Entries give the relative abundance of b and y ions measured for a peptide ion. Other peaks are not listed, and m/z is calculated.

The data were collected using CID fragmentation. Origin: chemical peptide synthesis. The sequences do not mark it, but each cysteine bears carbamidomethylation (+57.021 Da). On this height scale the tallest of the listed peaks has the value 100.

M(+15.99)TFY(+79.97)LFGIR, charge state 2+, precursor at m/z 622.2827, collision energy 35
175.1190 2 y1+
249.0903 22 b2+
288.2030 12 y2+
303.1921 7 y5++
345.2245 48 y3+
396.1588 13 b3+
492.2929 53 y4+
498.2411 27 y7++
605.3770 100 y5+
639.1884 15 b4+
752.2725 15 b5+
848.4066 70 y6+
899.3409 11 b6+
956.3624 8 b7+
995.4750 72 y7+
1069.4464 19 b8+
1096.5227 7 y8+

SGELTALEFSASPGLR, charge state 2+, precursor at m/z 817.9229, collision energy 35
345.2245 2 y3+
387.1874 2 b4+
442.2773 100 y4+
488.2351 3 b5+
529.3093 90 y5+
559.2722 7 b6+
600.3464 30 y6+
672.3563 14 b7+
681.3748 4 y13++
687.3784 30 y7+
774.4069 1 y15++
801.3989 20 b8+
834.4468 34 y8+
948.4673 21 b9+
963.4894 33 y9+
1035.4993 20 b10+
1076.5735 20 y10+
1106.5364 22 b11+
1147.6106 12 y11+
1193.5685 65 b12+
1248.6583 7 y12+
1460.7268 3 b15+

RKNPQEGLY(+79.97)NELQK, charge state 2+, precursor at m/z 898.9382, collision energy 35
275.1714 4 y2+
285.2033 9 b2+
388.2554 8 y3+
399.2463 29 b3+
496.2990 3 b4+
517.2980 5 y4+
583.7714 5 b9++
624.3576 23 b5+
631.3409 15 y5+
640.7928 6 b10++
699.8187 3 y11++
705.3141 22 b11++
753.4002 100 b6+
756.8401 1 y12++
761.8561 52 b12++
810.4217 11 b7+
820.8876 3 y13++
825.8854 68 b13++
874.3706 16 y6+
923.5057 29 b8+
987.4547 3 y7+
1044.4762 52 y8+
1166.5354 15 b9+
1173.5188 4 y9+
1280.5784 11 b10+
1301.5773 7 y10+
1398.6301 37 y11+
1409.6210 26 b11+
1512.6730 13 y12+
1522.7050 31 b12+
1640.7679 2 y13+
1650.7635 1 b13+

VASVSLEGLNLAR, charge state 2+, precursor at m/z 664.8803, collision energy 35
246.1561 17 y2+
258.1448 6 b3+
357.2133 3 b4+
359.2401 17 y3+
386.7192 1 y7++
443.2613 4 y8++
444.2453 12 b5+
473.2831 58 y4+
486.7773 2 y9++
536.3115 6 y10++
557.3293 15 b6+
586.3671 26 y5+
615.3461 55 y12++
643.3886 100 y6+
686.3719 13 b7+
743.3934 7 b8+
772.4312 57 y7+
856.4775 21 b9+
885.5153 79 y8+
970.5204 9 b10+
972.5472 2 y9+
1071.6157 7 y10+
1083.6045 18 b11+
1154.6416 15 b12+

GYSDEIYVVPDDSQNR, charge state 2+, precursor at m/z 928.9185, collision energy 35
504.2525 8 y4+
552.1936 1 b5+
619.2794 7 y5+
665.2777 5 b6+
717.8466 2 y12++
734.3064 3 y6+
828.3410 7 b7+
831.3591 100 y7+
900.4078 1 y15++
1026.4779 49 b9+
1029.4960 13 y9+
1192.5593 20 y10+
1305.6433 2 y11+

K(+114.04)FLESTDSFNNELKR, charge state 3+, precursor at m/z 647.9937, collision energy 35
303.2139 3 y2+
316.6738 1 b4++
330.1954 8 y5++
387.2169 6 y6++
390.2136 19 b2+
416.2980 9 y3+
460.7511 3 y7++
468.2271 2 b7++
503.2976 23 b3+
504.2671 31 y8++
511.7431 3 b8++
545.3406 8 y4+
561.7805 6 y9++
585.2773 4 b9++
612.3044 13 y10++
632.3402 14 b4+
642.2988 1 b10++
655.8204 9 y11++
659.3835 10 y5+
699.3203 2 b11++
719.3723 4 b5+
720.3417 61 y12++
763.8416 3 b12++
773.4265 13 y6+
776.8837 100 y13++
820.4199 4 b6+
850.4179 42 y14++
884.4310 2 b14++
920.4948 5 y7+
935.4469 10 b7+
1007.5269 7 y8+
1022.4789 4 b8+
1122.5538 2 y9+
1169.5474 2 b9+
1310.6335 1 y11+

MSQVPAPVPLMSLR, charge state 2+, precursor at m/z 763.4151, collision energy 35
347.1384 8 b3+
446.2068 22 b4+
540.8154 4 y10++
590.3495 3 y11++
614.2966 3 b6+
654.3788 1 y12++
697.8948 2 y13++
716.4124 7 y6+
810.4178 5 b8+
912.5335 8 y8+
983.5707 2 y9+
1080.6234 100 y10+
1179.6918 3 y11+